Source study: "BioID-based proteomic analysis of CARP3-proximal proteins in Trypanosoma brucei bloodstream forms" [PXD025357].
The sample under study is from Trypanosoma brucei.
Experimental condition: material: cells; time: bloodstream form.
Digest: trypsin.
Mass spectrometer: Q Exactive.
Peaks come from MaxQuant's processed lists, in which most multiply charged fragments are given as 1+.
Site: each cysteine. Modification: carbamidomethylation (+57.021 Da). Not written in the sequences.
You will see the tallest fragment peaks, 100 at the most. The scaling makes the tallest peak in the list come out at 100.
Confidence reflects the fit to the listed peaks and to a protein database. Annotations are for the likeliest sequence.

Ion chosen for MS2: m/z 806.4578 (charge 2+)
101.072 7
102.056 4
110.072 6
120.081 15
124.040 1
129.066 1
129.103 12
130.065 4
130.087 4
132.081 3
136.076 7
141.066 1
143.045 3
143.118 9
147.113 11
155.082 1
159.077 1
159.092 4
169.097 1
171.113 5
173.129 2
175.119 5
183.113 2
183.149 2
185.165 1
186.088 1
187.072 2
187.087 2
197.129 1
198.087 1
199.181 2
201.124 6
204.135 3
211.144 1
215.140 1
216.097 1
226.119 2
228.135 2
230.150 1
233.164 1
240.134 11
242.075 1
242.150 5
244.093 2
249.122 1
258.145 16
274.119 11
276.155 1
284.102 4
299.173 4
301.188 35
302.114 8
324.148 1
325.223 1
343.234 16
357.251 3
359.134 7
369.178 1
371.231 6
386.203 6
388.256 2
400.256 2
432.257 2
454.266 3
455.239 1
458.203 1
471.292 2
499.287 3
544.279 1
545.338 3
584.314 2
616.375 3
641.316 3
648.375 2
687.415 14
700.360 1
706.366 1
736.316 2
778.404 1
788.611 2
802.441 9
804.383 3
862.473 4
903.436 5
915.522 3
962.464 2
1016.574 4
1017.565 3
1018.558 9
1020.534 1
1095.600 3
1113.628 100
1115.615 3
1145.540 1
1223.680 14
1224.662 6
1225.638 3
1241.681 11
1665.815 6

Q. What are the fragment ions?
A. 175.119: y1+ +R | 432.257: y4+ +SAV | 545.338: y5+ +L | 616.375: y6+ +A | 687.415: y7+ +A | 802.441: y8+ +D | 915.522: y9+ +L | 1016.574: y10+ +T | 1113.628: y11+ +P | 1241.681: y12+ +Q | 201.124: b2+ +LS | 258.145: b3+ +G | 371.231: b4+ +I | 499.287: b5+ +Q | 1223.680: y12-H2O+ | 1224.662: y12-NH3+ | 183.113: b2-H2O+ | 240.134: b3-H2O+ | 173.129: a2+ | 230.150: a3+ | 343.234: a4+ | 471.292: a5+ | 141.066: SA-H2O internal | 143.118: GI-CO internal | 159.077: SA internal | 171.113: GI internal | 187.072: DA internal | 197.129: TL-H2O internal | 215.140: TL internal | 226.119: QP internal | 242.150: IQ internal | 299.173: GIQ internal | 386.203: SGIQ internal | 101.072: imm Q

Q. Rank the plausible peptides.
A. LSGIQPTLDAALSAVR, 0.99

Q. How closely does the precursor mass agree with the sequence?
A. The calculated m/z comes out at 806.4569, for an error of +1.2 ppm.

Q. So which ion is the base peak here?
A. The ion y11+ gives the peak at m/z 1113.628; it corresponds to the last 11 residues (PTLDAALSAVR), charge 1+.

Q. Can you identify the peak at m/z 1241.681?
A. m/z 1241.681 represents y12+, namely the last 12 residues (QPTLDAALSAVR), charge 1+.